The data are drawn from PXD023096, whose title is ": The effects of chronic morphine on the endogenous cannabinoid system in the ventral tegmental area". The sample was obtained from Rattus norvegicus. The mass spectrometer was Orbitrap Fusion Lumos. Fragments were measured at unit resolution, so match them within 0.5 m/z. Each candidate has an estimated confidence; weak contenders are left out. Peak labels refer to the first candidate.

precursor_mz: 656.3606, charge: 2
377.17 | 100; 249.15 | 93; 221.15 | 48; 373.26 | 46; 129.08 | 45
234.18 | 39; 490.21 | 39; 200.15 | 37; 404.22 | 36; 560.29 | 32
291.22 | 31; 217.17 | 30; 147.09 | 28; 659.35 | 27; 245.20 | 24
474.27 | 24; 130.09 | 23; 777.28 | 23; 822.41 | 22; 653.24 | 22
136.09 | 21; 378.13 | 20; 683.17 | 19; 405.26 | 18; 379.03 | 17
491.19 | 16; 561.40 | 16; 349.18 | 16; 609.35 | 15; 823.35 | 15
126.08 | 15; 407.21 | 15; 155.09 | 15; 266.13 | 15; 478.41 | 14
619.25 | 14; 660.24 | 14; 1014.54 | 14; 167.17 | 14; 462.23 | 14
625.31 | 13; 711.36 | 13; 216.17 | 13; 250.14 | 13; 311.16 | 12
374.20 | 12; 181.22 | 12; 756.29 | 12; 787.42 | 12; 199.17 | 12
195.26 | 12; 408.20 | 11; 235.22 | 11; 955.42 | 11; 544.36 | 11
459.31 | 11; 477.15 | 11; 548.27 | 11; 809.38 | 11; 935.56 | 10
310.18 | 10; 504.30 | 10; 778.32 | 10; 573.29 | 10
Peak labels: 129.08 -> y1-H2O; 136.09 -> imm. Y; 147.09 -> y1; 221.15 -> a2; 234.18 -> y2; 249.15 -> b2; 291.22 -> y3; 349.18 -> a3; 377.17 -> b3; 378.13 -> b3+i; 404.22 -> y4; 462.23 -> a4; 490.21 -> b4; 491.19 -> b4+i; 560.29 -> y6; 625.31 -> a5; 653.24 -> b5; 659.35 -> y7; 660.24 -> y7+i; 809.38 -> b7; 822.41 -> y8; 823.35 -> y8+i; 935.56 -> y9
Best match: [-17.0265]-QHQLYVGVLGSK [99%]
Modified residues: ammonia loss on the N-terminus
Monoisotopic mass: 1310.6983 Da
Share of listed intensity explained: 52%
Species: Rattus norvegicus